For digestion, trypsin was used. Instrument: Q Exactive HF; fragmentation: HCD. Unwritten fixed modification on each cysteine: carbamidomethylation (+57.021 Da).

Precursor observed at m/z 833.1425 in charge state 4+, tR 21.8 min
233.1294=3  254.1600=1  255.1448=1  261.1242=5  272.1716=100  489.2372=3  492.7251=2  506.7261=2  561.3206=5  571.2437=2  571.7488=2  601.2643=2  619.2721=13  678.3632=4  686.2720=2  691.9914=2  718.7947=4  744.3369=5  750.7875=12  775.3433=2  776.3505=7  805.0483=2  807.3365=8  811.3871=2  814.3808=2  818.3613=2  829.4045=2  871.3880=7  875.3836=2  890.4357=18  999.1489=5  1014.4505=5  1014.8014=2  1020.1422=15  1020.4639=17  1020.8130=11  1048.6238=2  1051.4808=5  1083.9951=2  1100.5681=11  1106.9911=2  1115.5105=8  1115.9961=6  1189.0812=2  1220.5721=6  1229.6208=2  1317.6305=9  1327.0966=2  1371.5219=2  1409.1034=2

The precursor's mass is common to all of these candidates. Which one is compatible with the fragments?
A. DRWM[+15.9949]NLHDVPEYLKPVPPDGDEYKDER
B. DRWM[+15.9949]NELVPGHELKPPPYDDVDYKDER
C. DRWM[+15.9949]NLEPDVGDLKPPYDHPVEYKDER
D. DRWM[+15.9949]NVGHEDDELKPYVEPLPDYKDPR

DRWM[+15.9949]NVGHEDDELKPYVEPLPDYKDPR, choice D. The b and y ions that match come to 1 for A, 1 for B, 1 for C and 18 for D.

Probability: 98%
Fragment annotation:
| m/z | ion |
|---|---|
| 272.1716 | y2 |
| 678.3632 | y5 |
| 890.4357 | y7 |
| 1100.5681 | y9 |
| 1229.6208 | y10 |
| 818.3613 | b6 |
| 875.3836 | b7 |
| 506.7261 | b8^2 |
| 571.2437 | b9^2 |
| 1371.5219 | b11 |
| 686.2720 | b11^2 |
| 750.7875 | b12^2 |
| 807.3365 | b13^2 |
| 871.3880 | b14^2 |
| 1115.5105 | b18^2 |
| 776.3505 | b19^3 |
| 1220.5721 | b20^2 |
| 1020.1422 | b25^3 |
| 254.1600 | y2-H2O |
| 255.1448 | y2-NH3 |
| 811.3871 | b7-CH4SO |
| 1106.9911 | b18-NH3^2 |
| 233.1294 | internal PY-CO |
| 261.1242 | internal PY |
| 489.2372 | internal PYVE |
| 619.2721 | internal PDYKD |
| 571.7488 | b9^2 13C |